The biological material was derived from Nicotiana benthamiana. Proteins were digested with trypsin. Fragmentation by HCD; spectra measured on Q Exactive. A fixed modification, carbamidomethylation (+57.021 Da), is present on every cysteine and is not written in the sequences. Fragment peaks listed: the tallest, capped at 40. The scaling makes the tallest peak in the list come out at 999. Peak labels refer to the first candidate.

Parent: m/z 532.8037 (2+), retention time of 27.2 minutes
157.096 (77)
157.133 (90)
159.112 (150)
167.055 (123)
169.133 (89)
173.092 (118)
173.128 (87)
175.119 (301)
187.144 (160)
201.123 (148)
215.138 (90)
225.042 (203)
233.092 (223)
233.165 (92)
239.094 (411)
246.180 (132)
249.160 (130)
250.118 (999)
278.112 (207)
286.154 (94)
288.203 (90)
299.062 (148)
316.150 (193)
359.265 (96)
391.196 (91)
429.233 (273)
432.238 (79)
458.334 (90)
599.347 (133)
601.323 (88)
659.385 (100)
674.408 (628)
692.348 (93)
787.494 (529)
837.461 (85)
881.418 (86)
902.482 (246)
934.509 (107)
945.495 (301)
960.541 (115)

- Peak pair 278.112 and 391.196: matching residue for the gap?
  The gap equals 113.084 and corresponds to leucine or isoleucine (L/I), which has a residue mass of 113.084.

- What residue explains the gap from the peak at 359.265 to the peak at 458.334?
  Subtraction gives 99.069, which matches the residue mass of valine (V) (99.068).

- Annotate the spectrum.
  246.180 = y2 +VK, 359.265 = y3 +I, 458.334 = y4 +V, 674.408 = y6 +SE, 787.494 = y7 +I, 278.112 = b2 +NY, 391.196 = b3 +I, 250.118 = a2, 316.150 = SEV internal, 429.233 = ISEV internal

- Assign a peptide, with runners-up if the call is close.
  NYISEVIVK 99%

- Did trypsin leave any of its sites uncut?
  Zero missed sites.

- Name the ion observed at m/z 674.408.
  The peak at m/z 674.408 belongs to y6, i.e. the last 6 residues (SEVIVK), charge 1+.

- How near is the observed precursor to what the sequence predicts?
  Calculated m/z: 532.8030; error: +1.4 ppm.

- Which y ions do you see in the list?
  y2, y3, y4, y6 and y7.